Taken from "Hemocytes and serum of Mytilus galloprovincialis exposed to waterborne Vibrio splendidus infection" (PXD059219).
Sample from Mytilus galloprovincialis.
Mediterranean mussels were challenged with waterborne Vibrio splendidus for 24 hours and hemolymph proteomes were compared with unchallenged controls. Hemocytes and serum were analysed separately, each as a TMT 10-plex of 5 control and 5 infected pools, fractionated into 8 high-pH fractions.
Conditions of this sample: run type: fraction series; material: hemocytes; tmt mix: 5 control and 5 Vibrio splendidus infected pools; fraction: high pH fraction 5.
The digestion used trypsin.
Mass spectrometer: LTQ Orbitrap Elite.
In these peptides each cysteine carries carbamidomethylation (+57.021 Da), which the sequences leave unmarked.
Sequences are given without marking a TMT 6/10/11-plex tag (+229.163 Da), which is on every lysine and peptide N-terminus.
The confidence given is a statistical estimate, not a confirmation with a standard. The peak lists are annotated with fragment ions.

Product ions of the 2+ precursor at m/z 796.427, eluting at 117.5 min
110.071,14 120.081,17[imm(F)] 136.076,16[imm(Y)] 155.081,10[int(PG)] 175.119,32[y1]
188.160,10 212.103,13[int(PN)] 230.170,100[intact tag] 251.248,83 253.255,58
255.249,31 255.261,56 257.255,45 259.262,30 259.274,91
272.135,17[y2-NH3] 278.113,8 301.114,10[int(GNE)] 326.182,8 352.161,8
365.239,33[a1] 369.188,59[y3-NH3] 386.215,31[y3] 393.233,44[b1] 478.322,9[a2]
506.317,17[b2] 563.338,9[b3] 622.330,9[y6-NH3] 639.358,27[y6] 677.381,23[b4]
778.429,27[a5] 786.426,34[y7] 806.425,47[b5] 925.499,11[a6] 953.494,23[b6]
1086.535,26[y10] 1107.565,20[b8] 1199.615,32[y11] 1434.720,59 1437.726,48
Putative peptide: YIGNEFPGVPNR
Probability: 99%
Backbone bonds with an ion: 9 of 11 | Protein: Matrix metalloproteinase-14 (Membrane-inserted) (MGAL_10B064187, A0A8B6GWE8)